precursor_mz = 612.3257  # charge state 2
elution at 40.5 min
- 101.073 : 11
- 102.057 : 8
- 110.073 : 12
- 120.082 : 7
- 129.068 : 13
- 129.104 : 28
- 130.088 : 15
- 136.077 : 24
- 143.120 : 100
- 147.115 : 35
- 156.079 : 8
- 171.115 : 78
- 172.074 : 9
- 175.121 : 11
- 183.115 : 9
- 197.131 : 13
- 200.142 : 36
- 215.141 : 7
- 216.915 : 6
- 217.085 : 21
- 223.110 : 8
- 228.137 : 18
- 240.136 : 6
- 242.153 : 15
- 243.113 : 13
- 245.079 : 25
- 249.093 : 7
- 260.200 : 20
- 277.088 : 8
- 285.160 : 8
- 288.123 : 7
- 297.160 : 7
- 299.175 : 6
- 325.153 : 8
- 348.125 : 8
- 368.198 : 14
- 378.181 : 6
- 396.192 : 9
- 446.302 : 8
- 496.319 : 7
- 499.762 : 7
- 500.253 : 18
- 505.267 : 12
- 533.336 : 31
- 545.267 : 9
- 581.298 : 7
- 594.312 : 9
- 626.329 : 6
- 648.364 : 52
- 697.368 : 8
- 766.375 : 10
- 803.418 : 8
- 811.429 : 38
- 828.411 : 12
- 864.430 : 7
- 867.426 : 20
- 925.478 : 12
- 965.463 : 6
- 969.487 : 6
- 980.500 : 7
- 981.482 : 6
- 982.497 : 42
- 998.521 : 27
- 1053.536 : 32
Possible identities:
* GLAGNYN[+0.9840]SSVIK 0.99
Modified residues: deamidation on N7 | Chemical formula: C53H86N14O19 | Monoisotopic mass: 1222.6194 Da | Explained intensity: 57% | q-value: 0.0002 | Precursor neutral mass: 1222.637 Da
Fragment ions: 143.120 (a2), 171.115 (b2), 648.364 (y6), 982.497 (y9), 811.429 (y7), 147.115 (y1), 1053.536 (y10), 533.336 (y5), 129.104 (y1-H2O), 136.077 (Y immonium), 260.200 (y2), 242.153 (b3), 130.088 (y1-NH3), 243.113 (internal-AGN), 129.068 (internal-AG), 925.478 (y8), 101.073 (internal-AG-CO), 172.074 (internal-GN), 396.192 (b5-NH3), 446.302 (y4), 965.463 (y9-NH3), 299.175 (b4)

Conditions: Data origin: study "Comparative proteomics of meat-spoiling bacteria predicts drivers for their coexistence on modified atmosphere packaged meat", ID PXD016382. Conditions of this sample: material: bacterial cells; medium: meat simulation medium; time: exponential growth phase. Digestion was done with trypsin. Data were collected with HCD fragmentation on Q Exactive HF-X.